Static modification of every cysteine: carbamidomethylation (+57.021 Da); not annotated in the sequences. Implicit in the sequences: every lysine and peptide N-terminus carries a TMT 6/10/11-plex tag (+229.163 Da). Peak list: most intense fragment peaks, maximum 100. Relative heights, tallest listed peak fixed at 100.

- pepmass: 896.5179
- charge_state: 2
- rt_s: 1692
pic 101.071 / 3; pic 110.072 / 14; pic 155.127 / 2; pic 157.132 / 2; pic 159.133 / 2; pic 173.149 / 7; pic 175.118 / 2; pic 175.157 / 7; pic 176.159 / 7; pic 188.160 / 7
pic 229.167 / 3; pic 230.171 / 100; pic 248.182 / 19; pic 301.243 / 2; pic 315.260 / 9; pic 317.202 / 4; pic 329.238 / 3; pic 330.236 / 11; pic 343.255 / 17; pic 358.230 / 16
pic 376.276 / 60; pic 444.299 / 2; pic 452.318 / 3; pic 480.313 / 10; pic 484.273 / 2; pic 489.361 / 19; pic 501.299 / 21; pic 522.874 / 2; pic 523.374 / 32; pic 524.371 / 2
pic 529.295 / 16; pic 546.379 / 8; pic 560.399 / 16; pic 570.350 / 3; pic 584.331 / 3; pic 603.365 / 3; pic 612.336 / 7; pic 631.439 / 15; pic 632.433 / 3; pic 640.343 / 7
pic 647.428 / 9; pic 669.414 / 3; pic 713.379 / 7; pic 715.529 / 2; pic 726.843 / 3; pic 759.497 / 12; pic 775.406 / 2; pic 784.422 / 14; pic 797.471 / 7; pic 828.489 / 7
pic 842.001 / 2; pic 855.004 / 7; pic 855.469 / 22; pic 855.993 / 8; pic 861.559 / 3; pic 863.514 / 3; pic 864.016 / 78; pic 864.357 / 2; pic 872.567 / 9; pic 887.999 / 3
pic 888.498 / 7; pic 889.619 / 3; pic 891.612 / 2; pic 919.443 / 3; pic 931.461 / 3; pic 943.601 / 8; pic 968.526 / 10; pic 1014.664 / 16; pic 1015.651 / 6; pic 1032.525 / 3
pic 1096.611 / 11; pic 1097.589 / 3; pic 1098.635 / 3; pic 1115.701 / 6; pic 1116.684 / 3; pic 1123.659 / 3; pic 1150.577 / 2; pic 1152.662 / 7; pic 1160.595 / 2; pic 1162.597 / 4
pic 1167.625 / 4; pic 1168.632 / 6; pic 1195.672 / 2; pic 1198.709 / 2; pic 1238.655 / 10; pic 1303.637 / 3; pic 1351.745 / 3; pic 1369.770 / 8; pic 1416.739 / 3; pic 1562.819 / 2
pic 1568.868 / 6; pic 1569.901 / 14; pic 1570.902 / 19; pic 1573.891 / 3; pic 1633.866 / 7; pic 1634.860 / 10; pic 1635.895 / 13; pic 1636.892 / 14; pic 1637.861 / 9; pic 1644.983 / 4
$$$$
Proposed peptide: LHCYQTLTGIK 95%
Molecular formula: C75[13C]8H136N18[15N]2O21S
Monoisotopic mass: 1791.0119 Da
Mass error: +5.2 ppm
Explained intensity: 31%
Bond coverage: 9 of 10
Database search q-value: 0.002
Measured neutral mass: 1791.021 Da
Order not fixed by the main ion series: Y4-Q5
What each peak is:
m/z 101.071: Q immonium
m/z 110.072: H immonium
m/z 230.171: whole tag
m/z 315.260: a1
m/z 343.255: b1
m/z 376.276: y1
m/z 452.318: a2
m/z 480.313: b2
m/z 489.361: y2
m/z 546.379: y3
m/z 640.343: b3
m/z 647.428: y4
m/z 861.559: y6
m/z 887.999: prec-NH3 2+
m/z 931.461: b5
m/z 1032.525: b6
m/z 1152.662: y8
m/z 1416.739: b10
Looks chimeric with: QGNM[Oxidation]TAALQAALK (2+, m/z 896.01): b3 529.295, y3 560.399, y5 759.497, y9 1115.701, b9 1160.595

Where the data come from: Material from Homo sapiens was analysed. The digesting enzyme was trypsin. Instrument and fragmentation method: Q Exactive, HCD.